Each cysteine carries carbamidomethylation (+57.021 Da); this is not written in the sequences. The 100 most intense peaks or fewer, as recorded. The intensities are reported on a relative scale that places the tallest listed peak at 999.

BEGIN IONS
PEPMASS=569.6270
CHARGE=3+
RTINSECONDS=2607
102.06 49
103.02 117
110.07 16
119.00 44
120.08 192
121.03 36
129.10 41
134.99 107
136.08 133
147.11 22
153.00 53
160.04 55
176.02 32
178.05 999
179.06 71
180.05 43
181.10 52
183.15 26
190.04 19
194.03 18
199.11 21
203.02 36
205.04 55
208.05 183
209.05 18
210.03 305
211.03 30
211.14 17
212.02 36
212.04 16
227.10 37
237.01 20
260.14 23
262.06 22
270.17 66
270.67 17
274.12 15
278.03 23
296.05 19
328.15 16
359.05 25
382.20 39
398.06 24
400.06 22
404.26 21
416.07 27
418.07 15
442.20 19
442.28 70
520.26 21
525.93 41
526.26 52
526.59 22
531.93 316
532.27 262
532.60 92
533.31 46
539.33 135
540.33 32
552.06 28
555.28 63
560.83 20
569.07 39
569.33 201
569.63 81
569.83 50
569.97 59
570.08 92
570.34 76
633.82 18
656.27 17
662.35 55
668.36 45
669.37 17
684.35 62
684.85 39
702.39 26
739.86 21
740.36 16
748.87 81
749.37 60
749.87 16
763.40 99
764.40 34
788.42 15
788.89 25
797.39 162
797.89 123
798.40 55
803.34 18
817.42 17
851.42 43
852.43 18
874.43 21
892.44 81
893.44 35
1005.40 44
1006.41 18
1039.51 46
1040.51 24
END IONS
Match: LPETNLFETEETRK, almost certain
Modified residues: none | Chemical formula: C74H119N19O27 | Theoretical neutral mass: 1705.8523 Da | Precursor error: +4.0 ppm | Backbone bonds with an ion: 12 of 13 | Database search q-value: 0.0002 | Protein's organism: Homo sapiens | Neutral mass: 1705.859 Da | Order taken from the database: T12-R13
Annotated peaks: 102.06 = immonium E, 120.08 = immonium F, 129.10 = y1-H2O, 147.11 = y1, 183.15 = a2, 211.14 = b2, 328.15 = int(PET), 382.20 = y6++, 404.26 = y3, 520.26 = y8++, 531.93 = y13+++, 532.27 = y13+++ iso1, 532.60 = y13+++ iso2, 533.31 = y4, 555.28 = b5, 569.63 = parent+++, 569.97 = parent+++ iso1, 633.82 = y10++, 662.35 = y5, 668.36 = b6, 669.37 = b6 iso1, 684.35 = y11++, 684.85 = y11++ iso1, 739.86 = y12-H2O++, 740.36 = y12-H2O++ iso1, 748.87 = y12++, 749.37 = y12++ iso1, 749.87 = y12++ iso2, 763.40 = y6, 764.40 = y6 iso1, 788.89 = y13-NH3++, 797.39 = y13++, 797.89 = y13++ iso1, 798.40 = y13++ iso2, 874.43 = y7-H2O, 892.44 = y7, 893.44 = y7 iso1, 1039.51 = y8, 1040.51 = y8 iso1

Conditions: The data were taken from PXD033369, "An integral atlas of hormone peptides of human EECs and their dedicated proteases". The material is from Homo sapiens. Experimental condition: genotype: wild type. Proteolysis was carried out with trypsin. The spectra were recorded on Orbitrap Exploris 480.